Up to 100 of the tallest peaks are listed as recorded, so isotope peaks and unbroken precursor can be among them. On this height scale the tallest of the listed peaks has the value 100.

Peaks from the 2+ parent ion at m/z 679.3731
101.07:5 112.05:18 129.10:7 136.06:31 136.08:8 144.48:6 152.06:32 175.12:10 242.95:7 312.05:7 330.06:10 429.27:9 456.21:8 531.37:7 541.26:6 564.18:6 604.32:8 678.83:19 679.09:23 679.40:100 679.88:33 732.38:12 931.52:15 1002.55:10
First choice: VGAQAAKQAVMQR
Confidence: 90%
Molecular formula: C56H100N20O17S
Mass error: +1.5 ppm
Precursor neutral mass: 1356.732 Da
Fragment matches: {"101.07": "Imm-Q", "129.10": "a2", "175.12": "y1", "604.32": "y5", "732.38": "y6", "931.52": "y8", "1002.55": "y9"}

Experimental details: The sample was prepared from Staphylococcus aureus. The sample: material: cytoplasmic proteins; method: label-free nanoLC-MS/MS. The digesting enzyme was trypsin.